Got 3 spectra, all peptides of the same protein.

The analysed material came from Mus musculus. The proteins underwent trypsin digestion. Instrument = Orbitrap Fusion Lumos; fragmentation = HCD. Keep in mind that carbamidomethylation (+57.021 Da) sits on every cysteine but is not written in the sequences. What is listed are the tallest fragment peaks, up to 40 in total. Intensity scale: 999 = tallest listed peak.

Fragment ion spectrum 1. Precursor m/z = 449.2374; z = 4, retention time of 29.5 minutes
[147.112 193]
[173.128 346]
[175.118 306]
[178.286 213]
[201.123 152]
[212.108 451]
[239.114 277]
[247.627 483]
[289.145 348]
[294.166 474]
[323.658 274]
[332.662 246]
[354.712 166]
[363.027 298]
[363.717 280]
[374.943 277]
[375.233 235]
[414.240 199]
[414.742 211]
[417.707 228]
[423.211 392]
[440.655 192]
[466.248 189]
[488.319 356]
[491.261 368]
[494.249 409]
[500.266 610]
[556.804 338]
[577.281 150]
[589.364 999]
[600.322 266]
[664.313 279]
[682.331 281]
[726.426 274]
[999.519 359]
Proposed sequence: RHEATSLGDTHTLTVR (99%)
Interpreted peaks: 175.118 -> y1 +R, 375.233 -> y3 +TV, 488.319 -> y4 +L, 589.364 -> y5 +T, 726.426 -> y6 +H, 363.717 -> y6²⁺, 414.240 -> y7²⁺ +T, 999.519 -> y9 +GD, 500.266 -> y9²⁺, 556.804 -> y10²⁺ +L, 600.322 -> y11²⁺ +S, 294.166 -> b2 +RH, 423.211 -> b3 +E, 212.108 -> b3²⁺, 494.249 -> b4 +A, 247.627 -> b4²⁺, 682.331 -> b6 +TS, 354.712 -> y6-H2O²⁺, 491.261 -> y9-H2O²⁺, 239.114 -> b4-NH3²⁺, 577.281 -> b5-H2O, 289.145 -> b5-H2O²⁺, 664.313 -> b6-H2O, 332.662 -> b6-H2O²⁺, 417.707 -> b8-H2O²⁺, 173.128 -> internal SL-CO, 201.123 -> internal SL, 414.742 -> y7²⁺ M+1

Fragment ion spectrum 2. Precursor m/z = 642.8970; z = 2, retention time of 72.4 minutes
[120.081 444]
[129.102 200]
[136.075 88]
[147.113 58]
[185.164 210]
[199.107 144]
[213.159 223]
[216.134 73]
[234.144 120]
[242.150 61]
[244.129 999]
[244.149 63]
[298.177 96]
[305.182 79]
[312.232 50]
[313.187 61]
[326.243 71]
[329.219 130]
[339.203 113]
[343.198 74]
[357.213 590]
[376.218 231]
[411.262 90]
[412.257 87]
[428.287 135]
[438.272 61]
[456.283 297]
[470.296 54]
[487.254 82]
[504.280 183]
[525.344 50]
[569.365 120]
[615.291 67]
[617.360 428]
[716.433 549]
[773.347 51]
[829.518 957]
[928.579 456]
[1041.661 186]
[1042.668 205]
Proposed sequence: SGVLVLVIQAASK (99%)
Interpreted peaks: 147.113 -> y1 +K, 234.144 -> y2 +S, 305.182 -> y3 +A, 376.218 -> y4 +A, 504.280 -> y5 +Q, 617.360 -> y6 +I, 716.433 -> y7 +V, 829.518 -> y8 +L, 928.579 -> y9 +V, 1041.661 -> y10 +L, 244.129 -> b3 +SGV, 357.213 -> b4 +L, 456.283 -> b5 +V, 569.365 -> b6 +L, 129.102 -> y1-H2O, 487.254 -> y5-NH3, 339.203 -> b4-H2O, 438.272 -> b5-H2O, 216.134 -> a3, 329.219 -> a4, 428.287 -> a5, 185.164 -> internal VL-CO, 213.159 -> internal VL, 242.150 -> internal IQ, 313.187 -> internal IQA, 326.243 -> internal LVL, 412.257 -> internal VIQA, 1042.668 -> y10 M+1

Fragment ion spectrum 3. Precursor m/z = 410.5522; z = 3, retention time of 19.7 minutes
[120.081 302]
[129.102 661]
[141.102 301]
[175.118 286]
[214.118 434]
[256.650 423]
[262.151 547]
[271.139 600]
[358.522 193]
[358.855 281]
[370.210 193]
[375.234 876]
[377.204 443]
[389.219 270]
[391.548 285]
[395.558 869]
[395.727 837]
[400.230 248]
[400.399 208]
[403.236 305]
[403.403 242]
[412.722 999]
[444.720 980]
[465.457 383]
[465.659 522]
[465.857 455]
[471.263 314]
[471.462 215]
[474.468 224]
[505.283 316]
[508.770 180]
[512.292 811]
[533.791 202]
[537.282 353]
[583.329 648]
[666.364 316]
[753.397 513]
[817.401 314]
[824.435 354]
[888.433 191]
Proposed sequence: VK[GG]ASM[Oxidation]AHISR (99%)
Interpreted peaks: 175.118 -> y1 +R, 262.151 -> y2 +S, 375.234 -> y3 +I, 512.292 -> y4 +H, 256.650 -> y4²⁺, 583.329 -> y5 +A, 817.401 -> y7 +SM[Oxidation], 888.433 -> y8 +A, 444.720 -> y8²⁺, 666.364 -> y6-CH4SO, 753.397 -> y7-CH4SO, 824.435 -> y8-CH4SO, 412.722 -> y8-CH4SO²⁺, 389.219 -> precursor-CH4SO³⁺

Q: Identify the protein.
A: Obscurin (Obscn, A2AAJ9).